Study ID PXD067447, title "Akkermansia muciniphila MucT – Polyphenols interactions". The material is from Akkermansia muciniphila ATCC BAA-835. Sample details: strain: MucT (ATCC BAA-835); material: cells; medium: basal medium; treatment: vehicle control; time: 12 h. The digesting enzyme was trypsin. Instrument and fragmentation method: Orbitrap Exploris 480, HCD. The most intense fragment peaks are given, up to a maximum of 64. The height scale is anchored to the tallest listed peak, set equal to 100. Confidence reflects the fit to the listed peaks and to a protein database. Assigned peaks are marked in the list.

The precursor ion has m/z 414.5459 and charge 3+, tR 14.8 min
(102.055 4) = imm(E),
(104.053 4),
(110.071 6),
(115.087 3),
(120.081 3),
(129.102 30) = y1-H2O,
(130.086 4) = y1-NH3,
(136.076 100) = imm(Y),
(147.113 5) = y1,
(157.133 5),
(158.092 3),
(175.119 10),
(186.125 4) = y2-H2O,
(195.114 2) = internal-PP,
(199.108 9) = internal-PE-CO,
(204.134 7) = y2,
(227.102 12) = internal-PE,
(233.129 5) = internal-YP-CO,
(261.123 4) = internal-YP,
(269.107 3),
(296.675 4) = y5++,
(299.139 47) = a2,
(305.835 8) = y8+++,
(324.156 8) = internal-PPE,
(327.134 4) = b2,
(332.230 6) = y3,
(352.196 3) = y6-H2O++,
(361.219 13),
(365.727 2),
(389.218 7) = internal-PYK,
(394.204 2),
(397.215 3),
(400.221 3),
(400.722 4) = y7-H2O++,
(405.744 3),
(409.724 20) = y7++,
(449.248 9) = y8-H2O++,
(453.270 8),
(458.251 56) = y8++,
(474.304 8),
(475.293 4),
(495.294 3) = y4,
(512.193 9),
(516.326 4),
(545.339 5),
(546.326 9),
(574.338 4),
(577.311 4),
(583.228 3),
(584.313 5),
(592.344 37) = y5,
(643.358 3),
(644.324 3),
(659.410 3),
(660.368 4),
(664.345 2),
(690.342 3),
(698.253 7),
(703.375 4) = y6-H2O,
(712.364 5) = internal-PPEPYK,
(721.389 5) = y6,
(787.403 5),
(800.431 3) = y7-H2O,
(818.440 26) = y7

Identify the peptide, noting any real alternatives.
#1 YYPPEPYKGK, 0.99